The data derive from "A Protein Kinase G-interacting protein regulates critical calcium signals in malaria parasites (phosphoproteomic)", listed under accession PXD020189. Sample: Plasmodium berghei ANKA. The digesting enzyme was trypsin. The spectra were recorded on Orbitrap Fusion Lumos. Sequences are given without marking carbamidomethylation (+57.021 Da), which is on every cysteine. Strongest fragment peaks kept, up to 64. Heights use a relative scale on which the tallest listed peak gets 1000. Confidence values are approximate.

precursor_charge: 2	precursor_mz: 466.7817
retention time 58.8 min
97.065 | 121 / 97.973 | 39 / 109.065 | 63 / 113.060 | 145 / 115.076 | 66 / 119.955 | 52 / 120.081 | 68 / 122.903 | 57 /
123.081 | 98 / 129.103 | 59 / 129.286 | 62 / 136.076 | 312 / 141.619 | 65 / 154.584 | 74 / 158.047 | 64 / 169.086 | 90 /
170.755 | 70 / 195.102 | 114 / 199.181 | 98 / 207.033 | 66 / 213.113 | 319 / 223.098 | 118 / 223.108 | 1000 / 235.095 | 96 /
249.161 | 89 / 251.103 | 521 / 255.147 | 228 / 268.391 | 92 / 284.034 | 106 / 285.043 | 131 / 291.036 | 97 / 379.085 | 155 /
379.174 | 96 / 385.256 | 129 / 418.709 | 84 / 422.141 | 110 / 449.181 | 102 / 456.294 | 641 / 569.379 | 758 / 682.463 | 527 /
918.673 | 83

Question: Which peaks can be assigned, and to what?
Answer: y3 +LPR at 385.26, y4 +A at 456.29, y5 +I at 569.38, y6 +I at 682.46, b2 +SY at 251.10, y2-NH3 at 255.15, a2 at 223.11, Imm-Y at 136.08

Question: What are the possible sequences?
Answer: SYIIALPR (0.99)

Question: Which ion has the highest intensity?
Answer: mz=223.108; ion=a2; description=the first 2 residues (SY), charge 1+, minus CO

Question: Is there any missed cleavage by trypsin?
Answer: It has none.

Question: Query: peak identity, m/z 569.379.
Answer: What appears at m/z 569.379 is y5, namely the last 5 residues (IALPR), charge 1+.